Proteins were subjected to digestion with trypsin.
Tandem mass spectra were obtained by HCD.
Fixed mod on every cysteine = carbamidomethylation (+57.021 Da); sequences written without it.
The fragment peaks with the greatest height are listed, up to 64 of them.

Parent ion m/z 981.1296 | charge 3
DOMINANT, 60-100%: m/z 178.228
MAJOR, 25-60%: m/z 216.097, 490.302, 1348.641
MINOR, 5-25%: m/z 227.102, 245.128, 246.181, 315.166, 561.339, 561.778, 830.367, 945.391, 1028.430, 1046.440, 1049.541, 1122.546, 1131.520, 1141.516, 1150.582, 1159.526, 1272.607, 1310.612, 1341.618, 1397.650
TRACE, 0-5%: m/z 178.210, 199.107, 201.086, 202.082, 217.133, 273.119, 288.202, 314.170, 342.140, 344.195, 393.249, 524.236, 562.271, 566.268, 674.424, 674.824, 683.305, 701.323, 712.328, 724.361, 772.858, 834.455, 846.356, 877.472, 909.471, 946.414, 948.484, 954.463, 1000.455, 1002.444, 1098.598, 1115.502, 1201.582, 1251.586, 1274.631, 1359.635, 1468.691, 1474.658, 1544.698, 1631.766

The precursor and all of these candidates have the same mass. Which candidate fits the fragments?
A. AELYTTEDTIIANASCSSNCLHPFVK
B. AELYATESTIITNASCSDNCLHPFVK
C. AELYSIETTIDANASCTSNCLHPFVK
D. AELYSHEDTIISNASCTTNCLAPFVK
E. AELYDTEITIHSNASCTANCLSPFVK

Candidate D: AELYSHEDTIISNASCTTNCLAPFVK. Matched ions (b and y): 6 for A, 5 for B, 5 for C, 24 for D and 5 for E.

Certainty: 0.99
Interpreted peaks:
- b2, 201.086
- int. SN, 202.082
- int. TN, 216.097
- int. PF-CO, 217.133
- int. PF, 245.128
- y2, 246.181
- int. SNA, 273.119
- b3, 314.170
- int. ISN, 315.166
- int. PFV, 344.195
- y3, 393.249
- y4, 490.302
- y5, 561.339
- y6, 674.424
- b6-H2O, 683.305
- b6, 701.323
- b14++, 772.858
- b7, 830.367
- y7, 834.455
- b8, 945.391
- y8, 948.484
- b9-H2O, 1028.430
- b9, 1046.440
- y9, 1049.541
- b10-H2O, 1141.516
- y10, 1150.582
- b10, 1159.526
- b11, 1272.607
- y11, 1310.612
- b12-H2O, 1341.618
- b12, 1359.635
- y12, 1397.650
- y13, 1468.691
- b14, 1544.698
- b15, 1631.766